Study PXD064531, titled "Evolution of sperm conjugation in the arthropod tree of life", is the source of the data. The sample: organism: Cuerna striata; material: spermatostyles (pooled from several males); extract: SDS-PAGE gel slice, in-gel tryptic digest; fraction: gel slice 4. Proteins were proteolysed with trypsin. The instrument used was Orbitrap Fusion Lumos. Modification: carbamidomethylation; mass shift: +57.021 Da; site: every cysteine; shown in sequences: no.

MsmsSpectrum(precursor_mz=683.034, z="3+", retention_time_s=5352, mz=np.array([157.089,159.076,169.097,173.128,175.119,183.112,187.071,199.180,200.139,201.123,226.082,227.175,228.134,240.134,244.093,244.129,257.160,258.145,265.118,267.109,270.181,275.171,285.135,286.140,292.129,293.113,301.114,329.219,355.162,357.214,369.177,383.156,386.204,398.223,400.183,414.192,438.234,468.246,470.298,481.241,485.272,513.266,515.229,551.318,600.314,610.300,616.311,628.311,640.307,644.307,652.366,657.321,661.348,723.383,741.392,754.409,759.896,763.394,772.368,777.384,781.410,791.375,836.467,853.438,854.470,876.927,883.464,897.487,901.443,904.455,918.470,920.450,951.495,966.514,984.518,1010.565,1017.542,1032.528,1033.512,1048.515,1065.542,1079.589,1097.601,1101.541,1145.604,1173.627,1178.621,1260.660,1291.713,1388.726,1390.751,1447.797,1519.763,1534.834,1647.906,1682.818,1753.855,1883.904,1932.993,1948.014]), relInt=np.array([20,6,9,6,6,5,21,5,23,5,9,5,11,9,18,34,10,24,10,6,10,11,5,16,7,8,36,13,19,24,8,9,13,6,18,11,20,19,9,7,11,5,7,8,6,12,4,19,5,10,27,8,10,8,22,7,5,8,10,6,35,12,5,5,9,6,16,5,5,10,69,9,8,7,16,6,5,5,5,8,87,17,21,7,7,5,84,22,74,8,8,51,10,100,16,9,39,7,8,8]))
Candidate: VGENISGVILFHETLYQK (confidence 99%)
Modified residues: none | Theoretical neutral mass: 2046.0786 Da | Explained intensity: 63% | Backbone bonds with an ion: 15 of 17 | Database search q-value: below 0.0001 | Neutral mass: 2046.080 Da | Residues the ladder does not order: G2-E3, Q17-K18
Peaks accounted for:
275.171 → y2
438.234 → y3
551.318 → y4
652.366 → y5
781.410 → y6
918.470 → y7
1065.542 → y8
1178.621 → y9
1291.713 → y10
1447.797 → y12
1534.834 → y13
1647.906 → y14
1948.014 → y17
286.140 → b3
400.183 → b4
513.266 → b5
657.321 → b7
257.160 → y2-H2O
763.394 → y6-H2O
901.443 → y7-NH3
1048.515 → y8-NH3
383.156 → b4-NH3
258.145 → a3
485.272 → a5
159.076 → internal GE-CO
173.128 → internal IS-CO
183.112 → internal IS-H2O
187.071 → internal GE
199.180 → internal IL-CO
200.139 → internal NI-CO
201.123 → internal IS
226.082 → internal EN-H2O
227.175 → internal IL
228.134 → internal NI
244.093 → internal EN
244.129 → internal SGV
267.109 → internal HE
270.181 → internal GVI
285.135 → internal FH
292.129 → internal YQ
301.114 → internal GEN
357.214 → internal ISGV
481.241 → internal HETL
515.229 → internal FHET